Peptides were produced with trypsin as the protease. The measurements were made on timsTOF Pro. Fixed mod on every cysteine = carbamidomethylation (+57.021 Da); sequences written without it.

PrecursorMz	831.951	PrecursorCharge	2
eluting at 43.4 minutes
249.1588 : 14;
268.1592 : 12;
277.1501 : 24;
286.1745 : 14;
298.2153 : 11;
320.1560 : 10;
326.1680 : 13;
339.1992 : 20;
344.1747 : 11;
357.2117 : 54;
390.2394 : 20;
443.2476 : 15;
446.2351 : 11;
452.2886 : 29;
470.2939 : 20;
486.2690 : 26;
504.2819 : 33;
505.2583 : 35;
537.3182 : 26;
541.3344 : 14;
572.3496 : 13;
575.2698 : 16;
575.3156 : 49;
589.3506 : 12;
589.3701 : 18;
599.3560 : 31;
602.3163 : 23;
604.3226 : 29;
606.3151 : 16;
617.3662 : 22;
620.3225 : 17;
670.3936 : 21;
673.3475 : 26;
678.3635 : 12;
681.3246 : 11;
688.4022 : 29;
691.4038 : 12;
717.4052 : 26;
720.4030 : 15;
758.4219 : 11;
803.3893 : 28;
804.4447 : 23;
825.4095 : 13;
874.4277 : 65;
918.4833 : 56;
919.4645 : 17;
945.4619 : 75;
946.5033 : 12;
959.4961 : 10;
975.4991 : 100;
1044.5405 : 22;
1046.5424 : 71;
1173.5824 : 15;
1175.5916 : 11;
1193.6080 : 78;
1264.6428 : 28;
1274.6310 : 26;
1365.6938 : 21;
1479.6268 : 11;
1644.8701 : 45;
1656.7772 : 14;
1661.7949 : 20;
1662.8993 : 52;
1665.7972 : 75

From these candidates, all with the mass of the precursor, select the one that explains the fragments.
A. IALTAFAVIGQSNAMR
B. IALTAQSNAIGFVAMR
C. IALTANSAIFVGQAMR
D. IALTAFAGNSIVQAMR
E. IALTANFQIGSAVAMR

The answer is D.

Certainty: 0.99
Assigned peaks:
int. ALT 286.1745
b3 298.2153
int. ALTA 357.2117
b5-H2O 452.2886
b5 470.2939
y4 505.2583
a6 589.3701
b6-H2O 599.3560
y5 604.3226
b6 617.3662
b7-H2O 670.3936
b7 688.4022
y6 717.4052
y7 804.4447
y8 918.4833
b10 946.5033
y9 975.4991
y10 1046.5424
y11-H2O 1175.5916
y11 1193.6080
y12 1264.6428
y13 1365.6938
precursor 1662.8993
Probably mixed in: LYLTEVAAEVEGDVR, charge 2, m/z 832.43; its peaks: b3 390.2394, y4 446.2351, y7 803.3893, y8 874.4277, y9 945.4619